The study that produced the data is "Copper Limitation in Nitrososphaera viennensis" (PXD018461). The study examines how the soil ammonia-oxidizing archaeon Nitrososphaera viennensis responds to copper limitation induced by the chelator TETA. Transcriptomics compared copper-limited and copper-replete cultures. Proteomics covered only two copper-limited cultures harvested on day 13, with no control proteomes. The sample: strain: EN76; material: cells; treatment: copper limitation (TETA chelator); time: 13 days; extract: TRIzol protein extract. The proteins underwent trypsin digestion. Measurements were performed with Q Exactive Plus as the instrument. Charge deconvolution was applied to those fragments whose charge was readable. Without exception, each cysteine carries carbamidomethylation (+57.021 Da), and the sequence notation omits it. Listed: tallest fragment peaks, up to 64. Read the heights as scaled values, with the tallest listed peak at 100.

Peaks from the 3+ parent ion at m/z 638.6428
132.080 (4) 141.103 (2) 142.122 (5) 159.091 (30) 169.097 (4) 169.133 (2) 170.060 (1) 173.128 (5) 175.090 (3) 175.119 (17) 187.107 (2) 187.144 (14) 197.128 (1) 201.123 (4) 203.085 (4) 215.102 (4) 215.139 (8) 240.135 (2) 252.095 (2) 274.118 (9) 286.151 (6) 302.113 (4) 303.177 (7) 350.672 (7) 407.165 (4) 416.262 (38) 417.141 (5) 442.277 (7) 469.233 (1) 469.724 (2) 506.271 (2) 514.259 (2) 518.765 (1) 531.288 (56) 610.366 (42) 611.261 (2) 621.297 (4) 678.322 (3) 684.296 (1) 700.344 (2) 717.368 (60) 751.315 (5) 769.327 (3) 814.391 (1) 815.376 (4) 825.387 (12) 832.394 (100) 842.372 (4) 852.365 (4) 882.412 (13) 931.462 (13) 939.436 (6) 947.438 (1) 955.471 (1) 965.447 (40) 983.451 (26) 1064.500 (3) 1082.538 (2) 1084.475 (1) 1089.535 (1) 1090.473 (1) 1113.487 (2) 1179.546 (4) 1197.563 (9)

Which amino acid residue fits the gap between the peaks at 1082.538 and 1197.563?
Here the gap is 115.025, a match for aspartate (D) with its residue mass of 115.027.

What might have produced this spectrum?
LTGPHDGFGTVDWDLQR - 99%

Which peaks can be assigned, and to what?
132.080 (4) [n/a] 141.103 (2) [n/a] 142.122 (5) [n/a] 159.091 (30) [immonium W] 169.097 (4) [n/a] 169.133 (2) [n/a] 170.060 (1) [n/a] 173.128 (5) [internal TV-CO] 175.090 (3) [n/a] 175.119 (17) [y(1)] 187.107 (2) [internal VD-CO] 187.144 (14) [a(2)] 197.128 (1) [b(2)-H2O] 201.123 (4) [internal TV] 203.085 (4) [n/a] 215.102 (4) [internal VD] 215.139 (8) [b(2)] 240.135 (2) [n/a] 252.095 (2) [n/a] 274.118 (9) [internal DW-CO] 286.151 (6) [y(2)-NH3] 302.113 (4) [internal DW] 303.177 (7) [y(2)] 350.672 (7) [y(5)-NH3++] 407.165 (4) [internal GPHD] 416.262 (38) [y(3)] 417.141 (5) [internal DWD] 442.277 (7) [n/a] 469.233 (1) [n/a] 469.724 (2) [n/a] 506.271 (2) [b(5)] 514.259 (2) [y(4)-NH3] 518.765 (1) [n/a] 531.288 (56) [y(4)] 610.366 (42) [n/a] 611.261 (2) [internal PHDGFG] 621.297 (4) [b(6)] 678.322 (3) [b(7)] 684.296 (1) [n/a] 700.344 (2) [y(5)-NH3] 717.368 (60) [y(5)] 751.315 (5) [n/a] 769.327 (3) [n/a] 814.391 (1) [y(6)-H2O] 815.376 (4) [y(6)-NH3] 825.387 (12) [b(8)] 832.394 (100) [y(6)] 842.372 (4) [n/a] 852.365 (4) [n/a] 882.412 (13) [b(9)] 931.462 (13) [y(7)] 939.436 (6) [n/a] 947.438 (1) [n/a] 955.471 (1) [n/a] 965.447 (40) [b(10)-H2O] 983.451 (26) [b(10)] 1064.500 (3) [n/a] 1082.538 (2) [b(11)] 1084.475 (1) [n/a] 1089.535 (1) [y(9)] 1090.473 (1) [n/a] 1113.487 (2) [n/a] 1179.546 (4) [b(12)-H2O] 1197.563 (9) [b(12)]

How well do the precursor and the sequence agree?
Calculation gives m/z 638.6429, hence an error of -0.1 ppm.

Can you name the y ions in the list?
y1, y2, y3, y4, y5, y6, y7 and y9.

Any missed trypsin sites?
The peptide contains none.

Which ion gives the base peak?
That's y(6) at m/z 832.394, in other words the last 6 residues (DWDLQR), charge 1+.